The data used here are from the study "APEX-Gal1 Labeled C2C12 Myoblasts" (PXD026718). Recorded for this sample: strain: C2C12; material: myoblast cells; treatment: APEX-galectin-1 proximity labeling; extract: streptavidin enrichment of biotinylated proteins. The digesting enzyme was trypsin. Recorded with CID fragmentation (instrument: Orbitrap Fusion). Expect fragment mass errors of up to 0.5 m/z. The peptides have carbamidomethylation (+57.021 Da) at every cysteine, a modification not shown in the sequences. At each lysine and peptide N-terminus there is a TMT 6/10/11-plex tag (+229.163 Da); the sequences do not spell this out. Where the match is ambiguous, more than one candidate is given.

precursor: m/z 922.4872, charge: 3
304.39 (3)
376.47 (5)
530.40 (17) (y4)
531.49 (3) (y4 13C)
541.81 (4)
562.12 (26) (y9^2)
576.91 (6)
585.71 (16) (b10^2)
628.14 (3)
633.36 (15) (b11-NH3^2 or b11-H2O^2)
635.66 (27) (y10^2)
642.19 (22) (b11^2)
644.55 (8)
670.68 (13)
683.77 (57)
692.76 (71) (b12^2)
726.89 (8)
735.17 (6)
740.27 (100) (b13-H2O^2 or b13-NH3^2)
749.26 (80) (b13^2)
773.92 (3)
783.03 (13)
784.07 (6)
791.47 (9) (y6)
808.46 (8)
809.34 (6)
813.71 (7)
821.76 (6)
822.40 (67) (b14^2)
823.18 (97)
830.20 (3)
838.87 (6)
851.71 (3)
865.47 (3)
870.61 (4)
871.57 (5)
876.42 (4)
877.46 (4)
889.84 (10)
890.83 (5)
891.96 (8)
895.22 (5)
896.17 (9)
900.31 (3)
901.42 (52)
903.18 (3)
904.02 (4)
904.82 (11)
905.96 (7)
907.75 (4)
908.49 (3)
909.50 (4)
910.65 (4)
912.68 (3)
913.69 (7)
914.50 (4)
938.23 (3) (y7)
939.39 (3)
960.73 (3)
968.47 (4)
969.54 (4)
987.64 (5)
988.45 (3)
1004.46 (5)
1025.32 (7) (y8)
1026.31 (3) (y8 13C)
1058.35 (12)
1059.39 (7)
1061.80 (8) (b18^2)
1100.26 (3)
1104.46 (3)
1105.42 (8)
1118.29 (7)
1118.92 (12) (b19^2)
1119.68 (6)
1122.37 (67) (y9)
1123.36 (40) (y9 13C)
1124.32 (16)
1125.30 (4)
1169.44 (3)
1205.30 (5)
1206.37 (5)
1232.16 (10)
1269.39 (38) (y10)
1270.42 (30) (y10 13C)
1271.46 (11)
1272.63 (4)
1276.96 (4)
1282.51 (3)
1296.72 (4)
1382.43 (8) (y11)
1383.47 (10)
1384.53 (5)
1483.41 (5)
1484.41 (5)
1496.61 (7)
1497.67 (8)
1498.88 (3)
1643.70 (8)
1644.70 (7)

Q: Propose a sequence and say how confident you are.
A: GRPIISASASLTIFPSM(+15.99)FNPEER
Match confidence: 99%

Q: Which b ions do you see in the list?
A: b10, b11, b12, b13, b14, b18 and b19.

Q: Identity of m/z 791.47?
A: m/z 791.47 corresponds to y6, i.e. the last 6 residues (FNPEER), charge 1+.

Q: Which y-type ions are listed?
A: y4, y6, y7, y8, y9, y10 and y11.